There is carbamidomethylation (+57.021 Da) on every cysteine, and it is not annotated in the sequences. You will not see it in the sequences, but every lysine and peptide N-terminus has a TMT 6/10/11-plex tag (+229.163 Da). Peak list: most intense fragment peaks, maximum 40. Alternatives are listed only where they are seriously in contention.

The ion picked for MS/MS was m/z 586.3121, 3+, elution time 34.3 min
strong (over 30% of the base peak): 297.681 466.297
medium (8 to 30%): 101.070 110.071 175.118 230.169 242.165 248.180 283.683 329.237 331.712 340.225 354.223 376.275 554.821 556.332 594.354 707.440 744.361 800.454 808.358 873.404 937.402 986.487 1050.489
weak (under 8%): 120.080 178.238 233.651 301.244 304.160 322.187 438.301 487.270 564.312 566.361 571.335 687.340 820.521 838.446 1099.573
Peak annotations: 175.118 = y1, 808.358 = y7, 937.402 = y8, 1050.489 = y9, 329.237 = b1, 466.297 = b2, 233.651 = b2^2, 594.354 = b3, 297.681 = b3^2, 707.440 = b4, 354.223 = b4^2, 820.521 = b5, 687.340 = y6-CH4SO, 744.361 = y7-CH4SO, 873.404 = y8-CH4SO, 986.487 = y9-CH4SO, 1099.573 = y10-CH4SO, 301.244 = a1, 438.301 = a2, 566.361 = a3, 101.070 = imm Q, 110.071 = imm H, 230.169 = whole tag
Match: VHQILEGSNEVM(+15.99)R, high
Mass error: +0.2 ppm | Matched intensity: 68% | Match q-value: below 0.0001 | Organism: Felis catus | Observed mass: 1755.914 Da | Order not shown by the fragments: G7-M12

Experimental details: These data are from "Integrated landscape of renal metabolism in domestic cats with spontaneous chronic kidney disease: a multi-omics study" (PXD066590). Sample source (organism): Felis catus. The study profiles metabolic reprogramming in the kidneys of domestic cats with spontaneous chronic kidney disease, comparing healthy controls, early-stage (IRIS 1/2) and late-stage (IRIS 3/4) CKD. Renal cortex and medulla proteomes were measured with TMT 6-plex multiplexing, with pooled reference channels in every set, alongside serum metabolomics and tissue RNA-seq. Sample details: material: kidney cortex. The enzyme used for digestion was trypsin. Instrument = Orbitrap Fusion Lumos.